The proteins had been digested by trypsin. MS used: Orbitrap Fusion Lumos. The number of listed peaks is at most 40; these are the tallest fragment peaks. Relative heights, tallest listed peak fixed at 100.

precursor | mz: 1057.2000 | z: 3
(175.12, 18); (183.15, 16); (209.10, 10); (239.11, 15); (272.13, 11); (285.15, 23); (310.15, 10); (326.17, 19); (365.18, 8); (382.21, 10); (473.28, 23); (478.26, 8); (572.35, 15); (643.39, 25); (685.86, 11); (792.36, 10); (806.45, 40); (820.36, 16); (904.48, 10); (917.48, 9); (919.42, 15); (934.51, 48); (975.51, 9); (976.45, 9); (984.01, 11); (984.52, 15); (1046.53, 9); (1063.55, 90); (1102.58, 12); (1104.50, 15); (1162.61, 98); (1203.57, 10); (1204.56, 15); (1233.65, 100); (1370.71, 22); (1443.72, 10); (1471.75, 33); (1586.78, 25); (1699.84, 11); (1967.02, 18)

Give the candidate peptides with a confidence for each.
IGNPLDENNHVGPLIDTHAVEQYAVALNR
Reliability: 99%

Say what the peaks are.
y1 +R	175.12
y4 +ALN	473.28
y5 +V	572.35
y6 +A	643.39
y7 +Y	806.45
y8 +Q	934.51
y9 +E	1063.55
y10 +V	1162.61
y11 +A	1233.65
y12 +H	1370.71
y12 2+	685.86
y13 +T	1471.75
y14 +D	1586.78
y18	1967.02
y18 2+	984.01
b3 +IGN	285.15
b4 +P	382.21
b10	1104.50
b11 +V	1203.57
y2-NH3	272.13
y8-NH3	917.48
b4-NH3	365.18
b5-NH3	478.26
int(HA)	209.10
int(TH)	239.11
int(THA)	310.15
int(PLD)	326.17
y18 2+ iso1	984.52

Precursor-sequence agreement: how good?
The m/z calculates to 1057.2057, so the error is -5.4 ppm.

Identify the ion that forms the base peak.
Peak m/z 1233.65 -> y11: the last 11 residues (AVEQYAVALNR), charge 1+.

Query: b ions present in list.
b3, b4, b10 and b11.

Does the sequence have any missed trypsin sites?
No missed cleavages.